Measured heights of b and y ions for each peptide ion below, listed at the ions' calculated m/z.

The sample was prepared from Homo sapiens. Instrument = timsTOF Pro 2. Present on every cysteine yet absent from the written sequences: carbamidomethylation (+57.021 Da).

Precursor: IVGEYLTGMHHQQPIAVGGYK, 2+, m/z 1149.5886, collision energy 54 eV
399.224[475] b4
424.219[909] y4
594.325[999] y6
804.461[688] y8
932.520[524] y9
964.481[704] b9
1060.579[811] y10
1101.540[827] b10
1238.599[639] b11
1522.758[696] y14

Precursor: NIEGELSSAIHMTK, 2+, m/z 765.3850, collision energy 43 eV
357.177[999] b3
379.201[593] y3
516.260[806] y4
543.241[445] b5
629.344[606] y5
656.325[367] b6
700.381[651] y6
743.357[309] b7
787.413[316] y7
830.389[554] b8
874.445[503] y8
987.529[554] y9
1116.572[793] y10
1173.593[728] y11
1302.636[658] y12

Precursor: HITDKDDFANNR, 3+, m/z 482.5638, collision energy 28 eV
352.198[420] b3
355.677[706] b6 2+
403.205[630] y3
413.190[999] b7 2+
474.242[522] y4
598.271[382] y10 2+
621.310[401] y5
736.337[528] y6
851.364[242] y7

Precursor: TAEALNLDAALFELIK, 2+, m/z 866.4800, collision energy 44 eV
302.135[765] b3
373.172[869] b4
373.281[895] y3
486.256[999] b5
502.324[902] y4
600.299[441] b6
649.392[779] y5
713.383[688] b7
762.476[590] y6
833.513[947] y7
904.550[584] y8
970.484[324] b10
1019.577[889] y9
1083.568[551] b11
1132.661[525] y10
1230.636[363] b12
1246.704[396] y11
1359.788[818] y12
1430.825[500] y13

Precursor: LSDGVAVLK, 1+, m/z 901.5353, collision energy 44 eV
316.150[275] b3
359.265[513] y3
373.172[339] b4
430.302[482] y4
472.240[362] b5
543.277[260] b6
586.392[422] y6
642.346[999] b7
701.419[829] y7
755.430[309] b8
788.451[370] y8